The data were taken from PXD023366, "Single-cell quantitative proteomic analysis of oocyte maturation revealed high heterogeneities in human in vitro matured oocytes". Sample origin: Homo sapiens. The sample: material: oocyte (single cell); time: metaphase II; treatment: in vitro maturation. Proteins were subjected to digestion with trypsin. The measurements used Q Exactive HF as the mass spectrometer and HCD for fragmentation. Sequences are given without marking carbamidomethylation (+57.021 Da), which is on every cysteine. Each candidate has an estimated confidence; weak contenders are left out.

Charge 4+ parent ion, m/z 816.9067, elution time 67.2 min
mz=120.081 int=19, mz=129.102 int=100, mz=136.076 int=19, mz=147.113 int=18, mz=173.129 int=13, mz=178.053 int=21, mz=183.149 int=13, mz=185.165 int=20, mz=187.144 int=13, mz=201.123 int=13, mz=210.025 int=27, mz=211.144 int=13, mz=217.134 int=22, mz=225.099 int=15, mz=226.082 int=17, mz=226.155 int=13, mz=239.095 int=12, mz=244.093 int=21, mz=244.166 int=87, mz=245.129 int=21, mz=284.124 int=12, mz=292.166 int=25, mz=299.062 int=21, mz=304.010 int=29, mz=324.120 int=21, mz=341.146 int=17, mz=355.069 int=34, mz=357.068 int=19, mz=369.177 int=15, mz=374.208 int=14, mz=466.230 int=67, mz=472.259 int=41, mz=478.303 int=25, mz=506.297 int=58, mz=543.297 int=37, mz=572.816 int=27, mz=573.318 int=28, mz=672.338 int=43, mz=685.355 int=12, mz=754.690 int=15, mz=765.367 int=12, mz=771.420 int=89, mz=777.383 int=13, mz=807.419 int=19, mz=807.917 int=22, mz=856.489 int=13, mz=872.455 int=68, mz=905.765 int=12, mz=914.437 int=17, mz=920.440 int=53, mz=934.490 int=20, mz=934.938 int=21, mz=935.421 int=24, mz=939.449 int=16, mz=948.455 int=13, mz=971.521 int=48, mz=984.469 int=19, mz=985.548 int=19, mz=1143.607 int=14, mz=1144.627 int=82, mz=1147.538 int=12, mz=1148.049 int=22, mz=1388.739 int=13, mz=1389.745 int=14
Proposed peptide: unassigned